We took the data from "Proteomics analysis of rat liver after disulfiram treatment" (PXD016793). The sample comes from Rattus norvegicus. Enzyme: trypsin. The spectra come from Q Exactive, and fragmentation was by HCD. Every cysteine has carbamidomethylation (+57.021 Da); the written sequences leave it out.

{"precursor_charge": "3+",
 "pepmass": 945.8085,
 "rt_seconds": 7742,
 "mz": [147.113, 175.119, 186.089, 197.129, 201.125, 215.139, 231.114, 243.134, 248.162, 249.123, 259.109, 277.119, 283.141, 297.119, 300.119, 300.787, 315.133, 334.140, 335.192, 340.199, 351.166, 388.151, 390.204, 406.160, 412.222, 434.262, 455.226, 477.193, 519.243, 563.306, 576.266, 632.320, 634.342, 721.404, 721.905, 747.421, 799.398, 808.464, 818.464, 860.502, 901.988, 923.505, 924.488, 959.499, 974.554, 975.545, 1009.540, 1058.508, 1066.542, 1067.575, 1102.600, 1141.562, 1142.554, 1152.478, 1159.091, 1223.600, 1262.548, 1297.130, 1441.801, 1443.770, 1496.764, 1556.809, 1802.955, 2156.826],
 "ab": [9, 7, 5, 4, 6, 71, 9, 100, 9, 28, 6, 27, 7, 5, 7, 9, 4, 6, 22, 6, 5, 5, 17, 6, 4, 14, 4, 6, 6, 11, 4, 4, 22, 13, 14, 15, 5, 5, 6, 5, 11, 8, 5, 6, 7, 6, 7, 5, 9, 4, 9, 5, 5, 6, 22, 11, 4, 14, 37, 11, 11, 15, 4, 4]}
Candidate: IEFEGQS[+27.9949]VDFVDPNKQNLIAEVSTK (confidence 85%)
Mods: formylation on S7 | Monoisotopic mass: 2834.3974 Da | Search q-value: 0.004 | Neutral mass: 2834.404 Da | Residues the ladder does not order: I1-E2, S7-V8, F10-V11, P13-K15
Explained peaks:
147.113  y1
248.162  y2
335.192  y3
434.262  y4
563.306  y5
634.342  y6
747.421  y7
860.502  y8
974.554  y9
1102.600  y10
1441.801  y13
721.404  y13^2
1556.809  y14
1802.955  y16
901.988  y16^2
959.499  y17^2
1066.542  y19^2
1159.091  y21^2
1223.600  y22^2
1297.130  y23^2
243.134  b2
390.204  b3
519.243  b4
576.266  b5
1262.548  b11-NH3
215.139  a2
186.089  int. GQ
249.123  int. EF-CO
259.109  int. EF-H2O
277.119  int. EF
334.140  int. FEG
340.199  int. PNK
388.151  int. EFE-H2O
406.160  int. EFE
455.226  int. DPNK
721.905  y13^2 iso1